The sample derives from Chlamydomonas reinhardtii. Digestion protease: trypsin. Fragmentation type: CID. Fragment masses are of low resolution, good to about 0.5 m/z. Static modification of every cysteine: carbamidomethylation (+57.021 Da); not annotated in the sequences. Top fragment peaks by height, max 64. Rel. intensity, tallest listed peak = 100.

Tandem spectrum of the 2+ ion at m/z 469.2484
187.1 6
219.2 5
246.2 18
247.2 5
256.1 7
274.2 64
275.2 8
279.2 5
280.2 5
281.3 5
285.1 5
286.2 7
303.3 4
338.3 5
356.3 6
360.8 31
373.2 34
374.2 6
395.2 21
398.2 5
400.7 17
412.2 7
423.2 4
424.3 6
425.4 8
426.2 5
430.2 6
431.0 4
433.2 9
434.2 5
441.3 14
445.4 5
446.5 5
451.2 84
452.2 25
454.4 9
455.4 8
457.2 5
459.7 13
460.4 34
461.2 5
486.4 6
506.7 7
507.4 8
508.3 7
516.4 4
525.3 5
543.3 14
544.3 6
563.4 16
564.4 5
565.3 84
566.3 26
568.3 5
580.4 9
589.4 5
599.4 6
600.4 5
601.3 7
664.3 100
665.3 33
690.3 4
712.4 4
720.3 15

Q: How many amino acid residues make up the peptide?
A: 8 residues long.

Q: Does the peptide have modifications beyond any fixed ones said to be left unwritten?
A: None to report.

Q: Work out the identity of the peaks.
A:
  395.2 y3 +YGR
  565.3 y5 +GL
  664.3 y6 +V
  274.2 b2 +SW
  373.2 b3 +V
  430.2 b4 +G
  543.3 b5 +L
  256.1 b2-H2O
  412.2 b4-H2O
  525.3 b5-H2O
  246.2 a2
  460.4 p-H2O++
  374.2 b3 isotope
  544.3 b5 isotope
  566.3 y5 isotope
  665.3 y6 isotope

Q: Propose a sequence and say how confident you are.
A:
1. SWVGLYGR	99%

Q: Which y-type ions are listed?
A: y3, y5 and y6.

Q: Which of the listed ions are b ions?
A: b2, b3, b4 and b5.